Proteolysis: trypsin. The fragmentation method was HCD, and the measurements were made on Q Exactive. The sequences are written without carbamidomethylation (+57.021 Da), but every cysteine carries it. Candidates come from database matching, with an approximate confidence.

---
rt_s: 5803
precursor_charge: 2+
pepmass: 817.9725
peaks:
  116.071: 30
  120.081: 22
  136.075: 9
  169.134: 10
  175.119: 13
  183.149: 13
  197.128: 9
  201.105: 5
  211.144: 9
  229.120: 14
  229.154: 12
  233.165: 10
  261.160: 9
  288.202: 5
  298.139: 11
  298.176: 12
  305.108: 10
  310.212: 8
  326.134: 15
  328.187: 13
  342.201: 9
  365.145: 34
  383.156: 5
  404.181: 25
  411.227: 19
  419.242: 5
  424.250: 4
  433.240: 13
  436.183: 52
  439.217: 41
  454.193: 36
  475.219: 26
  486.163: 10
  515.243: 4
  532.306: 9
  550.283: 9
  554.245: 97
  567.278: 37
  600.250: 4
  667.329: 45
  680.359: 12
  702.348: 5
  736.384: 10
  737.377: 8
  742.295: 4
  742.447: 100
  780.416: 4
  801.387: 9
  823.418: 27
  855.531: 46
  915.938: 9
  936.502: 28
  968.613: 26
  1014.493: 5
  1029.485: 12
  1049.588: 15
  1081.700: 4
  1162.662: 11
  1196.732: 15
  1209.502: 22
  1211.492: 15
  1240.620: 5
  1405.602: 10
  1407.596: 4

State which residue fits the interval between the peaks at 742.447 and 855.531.
Difference 113.084, in line with leucine or isoleucine (L/I) (residue mass 113.084).

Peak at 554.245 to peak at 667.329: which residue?
The interval measures 113.084 and matches leucine or isoleucine (L/I), residue mass 113.084.

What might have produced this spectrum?
- [Gln->pyro-Glu]-QDVIDLLLPLVNTAK 99%

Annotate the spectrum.
y7 = 742.447, b5 = 554.245, y8 = 855.531, b6 = 667.329, b4 = 439.217, y9 = 968.613, b3 = 326.134, y11 = 1196.732, y4 = 433.240, internal-DVI = 328.187, a3 = 298.139, internal-IDL = 342.201, y5 = 532.306, internal-PLV = 310.212, y10 = 1081.700, b7 = 780.416

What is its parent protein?
26S proteasome non-ATPase regulatory subunit 2 (PSYICH_LOCUS2132, A0A9P0G389), residues 471 to 485.

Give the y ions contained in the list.
y4, y5, y7, y8, y9, y10 and y11.

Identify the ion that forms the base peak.
That peak, m/z 742.447, is y7: the last 7 residues (PLVNTAK), charge 1+.